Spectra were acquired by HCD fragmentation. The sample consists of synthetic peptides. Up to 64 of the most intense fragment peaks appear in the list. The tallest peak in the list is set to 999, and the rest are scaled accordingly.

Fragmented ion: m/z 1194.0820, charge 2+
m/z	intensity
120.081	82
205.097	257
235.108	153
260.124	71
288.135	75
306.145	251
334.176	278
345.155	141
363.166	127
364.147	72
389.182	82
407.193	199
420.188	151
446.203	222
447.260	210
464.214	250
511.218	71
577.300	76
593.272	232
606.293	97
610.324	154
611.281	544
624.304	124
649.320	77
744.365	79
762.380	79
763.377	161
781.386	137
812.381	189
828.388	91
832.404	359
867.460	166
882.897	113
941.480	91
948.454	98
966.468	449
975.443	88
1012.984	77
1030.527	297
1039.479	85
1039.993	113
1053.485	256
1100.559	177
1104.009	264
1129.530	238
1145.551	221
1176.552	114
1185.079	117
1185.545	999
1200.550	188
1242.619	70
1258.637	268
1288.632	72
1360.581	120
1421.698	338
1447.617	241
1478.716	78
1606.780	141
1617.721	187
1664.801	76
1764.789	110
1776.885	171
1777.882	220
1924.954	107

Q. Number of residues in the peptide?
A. The peptide is 20 residues long.

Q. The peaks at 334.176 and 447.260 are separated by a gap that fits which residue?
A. Here the gap is 113.084, a match for leucine or isoleucine (L/I) with its residue mass of 113.084.

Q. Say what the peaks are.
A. 120.081 = imm F, 205.097 = y1, 235.108 = b2, 260.124 = internal TGT, 288.135 = y2-H2O, 306.145 = y2, 334.176 = b3, 345.155 = y3-H2O, 363.166 = y3, 407.193 = internal FTGT, 446.203 = y4-H2O, 447.260 = b4, 464.214 = y4, 593.272 = y5-H2O, 610.324 = b5, 611.281 = y5, 763.377 = y7-H2O, 781.386 = y7, 832.404 = b14 2+, 867.460 = b7, 948.454 = y9-H2O, 966.468 = y9, 1030.527 = b8, 1129.530 = y10, 1145.551 = b9, 1185.079 = p-H2O 2+, 1242.619 = y11, 1258.637 = b10, 1421.698 = b11, 1478.716 = b12, 1606.780 = b13, 1776.885 = b15, 1777.882 = b15 isotope

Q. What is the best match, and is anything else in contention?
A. AYVLYKEYDLYGQGIFTGTW
Assignment confidence: almost certain, 99%
Also possible: -

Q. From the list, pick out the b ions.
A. b2, b3, b4, b5, b7, b8, b9, b10, b11, b12, b13, b14 and b15.